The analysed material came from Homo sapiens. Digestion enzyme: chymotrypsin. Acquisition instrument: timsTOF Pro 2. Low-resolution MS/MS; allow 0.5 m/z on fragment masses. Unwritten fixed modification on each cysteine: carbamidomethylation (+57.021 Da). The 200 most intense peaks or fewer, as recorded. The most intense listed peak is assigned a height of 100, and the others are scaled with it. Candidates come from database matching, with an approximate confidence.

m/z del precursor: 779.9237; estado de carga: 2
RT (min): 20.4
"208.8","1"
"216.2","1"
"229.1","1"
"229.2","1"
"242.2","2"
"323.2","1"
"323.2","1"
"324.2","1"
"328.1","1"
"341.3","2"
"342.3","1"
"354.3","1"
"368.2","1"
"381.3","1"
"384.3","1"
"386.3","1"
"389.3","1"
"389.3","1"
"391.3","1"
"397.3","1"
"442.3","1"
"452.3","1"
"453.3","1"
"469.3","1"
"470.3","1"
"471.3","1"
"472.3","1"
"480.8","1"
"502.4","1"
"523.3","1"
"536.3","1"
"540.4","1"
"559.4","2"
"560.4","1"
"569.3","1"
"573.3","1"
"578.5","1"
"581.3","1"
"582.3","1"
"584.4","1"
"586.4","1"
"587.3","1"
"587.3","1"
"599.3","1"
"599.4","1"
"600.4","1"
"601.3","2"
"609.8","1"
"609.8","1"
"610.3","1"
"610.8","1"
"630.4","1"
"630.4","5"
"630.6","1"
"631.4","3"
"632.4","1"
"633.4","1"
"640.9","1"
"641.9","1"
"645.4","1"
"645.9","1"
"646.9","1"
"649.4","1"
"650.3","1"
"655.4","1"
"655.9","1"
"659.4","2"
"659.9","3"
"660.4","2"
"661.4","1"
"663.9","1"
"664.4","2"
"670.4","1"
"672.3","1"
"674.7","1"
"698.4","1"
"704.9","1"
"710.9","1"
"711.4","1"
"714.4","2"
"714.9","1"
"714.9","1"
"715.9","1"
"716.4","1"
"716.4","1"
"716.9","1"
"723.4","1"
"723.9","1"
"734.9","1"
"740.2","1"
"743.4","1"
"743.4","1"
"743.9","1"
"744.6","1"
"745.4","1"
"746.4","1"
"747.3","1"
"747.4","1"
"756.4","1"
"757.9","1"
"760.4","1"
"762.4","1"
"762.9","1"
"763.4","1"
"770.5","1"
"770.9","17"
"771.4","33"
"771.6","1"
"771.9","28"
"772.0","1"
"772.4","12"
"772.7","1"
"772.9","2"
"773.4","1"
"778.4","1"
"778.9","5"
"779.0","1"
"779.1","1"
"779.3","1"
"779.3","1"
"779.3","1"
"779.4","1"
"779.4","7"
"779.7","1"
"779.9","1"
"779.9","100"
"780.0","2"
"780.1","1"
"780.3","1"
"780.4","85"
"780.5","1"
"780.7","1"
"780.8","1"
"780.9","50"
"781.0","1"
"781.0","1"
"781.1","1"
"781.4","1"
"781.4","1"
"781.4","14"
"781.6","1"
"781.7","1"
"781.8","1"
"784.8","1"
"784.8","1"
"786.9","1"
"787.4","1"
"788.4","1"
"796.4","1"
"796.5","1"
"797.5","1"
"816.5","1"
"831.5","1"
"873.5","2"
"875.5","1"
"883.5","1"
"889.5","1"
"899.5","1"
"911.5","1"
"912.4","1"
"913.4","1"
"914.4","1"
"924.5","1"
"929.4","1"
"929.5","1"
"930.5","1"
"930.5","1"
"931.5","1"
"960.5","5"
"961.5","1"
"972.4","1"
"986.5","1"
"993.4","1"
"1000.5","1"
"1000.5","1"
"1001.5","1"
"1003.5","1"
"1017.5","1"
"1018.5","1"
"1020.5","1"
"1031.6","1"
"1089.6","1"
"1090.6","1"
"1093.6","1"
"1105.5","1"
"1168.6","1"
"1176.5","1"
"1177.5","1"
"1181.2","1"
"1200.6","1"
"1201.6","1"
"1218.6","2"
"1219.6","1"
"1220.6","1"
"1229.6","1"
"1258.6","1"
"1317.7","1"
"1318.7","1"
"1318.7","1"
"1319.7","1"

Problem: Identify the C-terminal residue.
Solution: Leucine or isoleucine [L/I].

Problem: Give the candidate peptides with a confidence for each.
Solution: QLVEESKDAGIRTL
Confidence: almost certain
Not ruled out: none close

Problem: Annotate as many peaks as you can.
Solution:
y5	559.4
y6	630.4
y7	745.4
y8	873.5
y9	960.5
y9²⁺	480.8
y11	1218.6
y12	1317.7
y12²⁺	659.4
b2	242.2
b3	341.3
b4	470.3
b8	929.4
b3-H2O	323.2
b3-NH3	324.2
b7-NH3	797.5
b8-H2O	911.5
precursor-H2O²⁺	770.9
b4 13C	471.3
y5 13C	560.4
y7 13C	746.4
b8-H2O 13C	912.4
y9 13C	961.5
y11 13C	1219.6

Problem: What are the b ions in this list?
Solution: b2, b3, b4 and b8.

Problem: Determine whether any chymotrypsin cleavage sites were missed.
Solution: The missed-cleavage count is 1, with no cut after L2.

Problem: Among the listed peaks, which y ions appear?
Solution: y5, y6, y7, y8, y9, y11 and y12.

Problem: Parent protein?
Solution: Synaptosomal-associated protein 25 (SNAP25, P60880), residues 34 to 47.